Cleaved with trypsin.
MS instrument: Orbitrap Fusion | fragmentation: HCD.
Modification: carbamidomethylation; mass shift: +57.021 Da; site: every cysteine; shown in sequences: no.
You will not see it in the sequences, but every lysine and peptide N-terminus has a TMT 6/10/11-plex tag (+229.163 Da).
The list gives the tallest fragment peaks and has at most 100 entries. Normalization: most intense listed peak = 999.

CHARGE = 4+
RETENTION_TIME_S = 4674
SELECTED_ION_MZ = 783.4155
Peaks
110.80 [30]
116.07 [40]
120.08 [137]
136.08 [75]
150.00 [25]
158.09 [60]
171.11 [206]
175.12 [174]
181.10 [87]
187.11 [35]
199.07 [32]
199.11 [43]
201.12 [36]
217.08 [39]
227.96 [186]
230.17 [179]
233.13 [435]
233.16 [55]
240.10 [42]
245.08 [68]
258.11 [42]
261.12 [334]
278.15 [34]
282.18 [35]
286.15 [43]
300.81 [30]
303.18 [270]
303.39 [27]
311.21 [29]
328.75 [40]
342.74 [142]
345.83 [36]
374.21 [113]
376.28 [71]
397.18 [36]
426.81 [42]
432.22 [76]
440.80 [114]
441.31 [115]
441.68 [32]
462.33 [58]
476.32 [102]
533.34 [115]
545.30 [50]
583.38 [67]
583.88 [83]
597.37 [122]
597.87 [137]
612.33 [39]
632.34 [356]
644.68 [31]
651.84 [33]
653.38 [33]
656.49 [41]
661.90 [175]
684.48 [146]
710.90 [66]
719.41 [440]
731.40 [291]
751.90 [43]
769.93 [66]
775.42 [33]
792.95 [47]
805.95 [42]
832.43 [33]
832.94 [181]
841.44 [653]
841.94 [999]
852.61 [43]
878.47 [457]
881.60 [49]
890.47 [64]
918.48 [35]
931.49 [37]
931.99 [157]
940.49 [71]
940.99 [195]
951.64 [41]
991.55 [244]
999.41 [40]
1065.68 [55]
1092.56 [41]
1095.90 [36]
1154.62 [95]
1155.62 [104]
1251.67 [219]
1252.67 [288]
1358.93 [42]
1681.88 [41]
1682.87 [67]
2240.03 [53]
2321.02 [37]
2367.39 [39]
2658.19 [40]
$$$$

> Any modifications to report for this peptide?
No.

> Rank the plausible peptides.
PKPVANQEDEDPTPYLFVSLEQR
ID confidence: 0.99
Other possibilities: none

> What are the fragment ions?
120.08 → imm F
136.08 → imm Y
158.09 → y1-17
171.11 → internal-VA
175.12 → y1
181.10 → internal-PT-18
187.11 → internal-VS
199.11 → internal-PT
201.12 → internal-SL
217.08 → internal-ED-28
230.17 → cleaved tag
233.13 → internal-PY-28
240.10 → internal-QE-18
245.08 → internal-ED
258.11 → internal-QE
261.12 → internal-PY
286.15 → y2-17
303.18 → y2
342.74 → b2^2
374.21 → internal-PYL
432.22 → y3
440.80 → b4^2
441.31 → b4^2 M+1
476.32 → b5^2
533.34 → b6^2
545.30 → y4
597.37 → b7^2
597.87 → b7^2 M+1
632.34 → y5
653.38 → b8-17^2
656.49 → a2
661.90 → b8^2
684.48 → b2
710.90 → b9-17^2
719.41 → b9^2
731.40 → y6
775.42 → b10-17^2
832.94 → b11-17^2
841.44 → b11^2
841.94 → b11^2 M+1
878.47 → y7
931.49 → b13-18^2
931.99 → b13-17^2
940.49 → b13^2
951.64 → b5
991.55 → y8
1065.68 → b6
1154.62 → y9
1155.62 → y9 M+1
1251.67 → y10
1252.67 → y10 M+1
1681.88 → b11